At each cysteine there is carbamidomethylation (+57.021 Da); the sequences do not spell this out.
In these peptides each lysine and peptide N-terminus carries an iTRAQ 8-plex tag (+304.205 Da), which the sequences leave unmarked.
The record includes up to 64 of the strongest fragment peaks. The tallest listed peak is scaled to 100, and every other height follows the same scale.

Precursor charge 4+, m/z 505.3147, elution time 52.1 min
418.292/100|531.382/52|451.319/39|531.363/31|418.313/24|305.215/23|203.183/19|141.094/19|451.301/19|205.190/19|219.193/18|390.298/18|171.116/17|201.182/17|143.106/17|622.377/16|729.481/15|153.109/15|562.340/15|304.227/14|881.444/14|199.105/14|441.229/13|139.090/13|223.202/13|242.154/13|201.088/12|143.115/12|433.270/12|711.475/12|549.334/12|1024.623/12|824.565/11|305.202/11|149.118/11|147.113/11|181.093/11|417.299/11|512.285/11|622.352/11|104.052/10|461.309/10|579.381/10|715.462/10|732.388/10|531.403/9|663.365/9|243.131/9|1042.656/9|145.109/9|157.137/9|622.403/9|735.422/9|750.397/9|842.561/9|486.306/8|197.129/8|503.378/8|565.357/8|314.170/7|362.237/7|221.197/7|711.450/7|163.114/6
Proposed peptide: ILPTLEAVAALGNK
ID confidence: 0.99
Modified residues: only the fixed ones; Elemental formula: C78[13C]14H160N22[15N]2O25; Theoretical neutral mass: 2017.2397 Da; Error: -4.9 ppm; Matched intensity: 34%; Observed mass: 2017.230 Da; Order not shown by the fragments: P3-T4, E6-A7, V8-L11
Peak assignments:
* 451.32 = y1
* 565.36 = y2
* 622.38 = y3
* 418.29 = b1
* 531.38 = b2
* 729.48 = b4
* 842.56 = b5
* 1042.66 = b7
* 735.42 = y12-H2O++
* 711.48 = b4-H2O
* 824.57 = b5-H2O
* 1024.62 = b7-H2O
* 390.30 = a1
* 503.38 = a2
* 314.17 = int LEA

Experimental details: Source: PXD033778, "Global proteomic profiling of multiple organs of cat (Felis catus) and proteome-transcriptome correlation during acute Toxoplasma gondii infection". The sample was obtained from Felis catus. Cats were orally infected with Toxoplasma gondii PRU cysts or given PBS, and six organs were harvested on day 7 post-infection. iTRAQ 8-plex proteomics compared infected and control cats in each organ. Recorded for this sample: time: 7 days post-infection. The digestion used trypsin. Measured on TripleTOF 5600.